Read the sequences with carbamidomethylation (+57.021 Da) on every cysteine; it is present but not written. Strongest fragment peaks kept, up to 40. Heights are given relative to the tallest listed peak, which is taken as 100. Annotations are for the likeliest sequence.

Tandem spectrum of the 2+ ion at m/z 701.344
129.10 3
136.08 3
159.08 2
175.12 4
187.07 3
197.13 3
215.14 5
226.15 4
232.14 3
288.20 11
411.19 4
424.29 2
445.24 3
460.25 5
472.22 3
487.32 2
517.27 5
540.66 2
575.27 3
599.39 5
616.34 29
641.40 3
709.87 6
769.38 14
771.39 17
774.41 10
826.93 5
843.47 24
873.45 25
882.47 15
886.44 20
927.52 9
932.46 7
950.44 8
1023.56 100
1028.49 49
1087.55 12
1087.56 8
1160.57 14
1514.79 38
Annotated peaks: 159.08 -> a2; 175.12 -> y1; 187.07 -> b2; 288.20 -> y2; 517.27 -> y4; 616.34 -> y5; 843.47 -> y7; 1023.56 -> y9-CH4SO; 1087.56 -> y9
Peptide: DAQPM(ox)NIVNDLR
Reliability: very high, 99%
Mods: oxidation on M5
Chemical formula: C57H96N18O21S
Matched intensity: 38%
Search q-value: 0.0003
From protein: Eukaryotic translation initiation factor 6 (EIF6, A8HUE0)
Protein's organism: Chlamydomonas reinhardtii
Order not shown by the fragments: D1-A2, P4-M5, N6-I7, N9-D10

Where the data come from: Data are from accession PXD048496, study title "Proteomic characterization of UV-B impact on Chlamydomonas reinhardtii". Sample: Chlamydomonas reinhardtii. Sample details: material: cells, membrane-enriched pellet; treatment: UV-B; time: 16 h; medium: High Salt Medium. For digestion, trypsin was used. MS instrument: Q Exactive HF.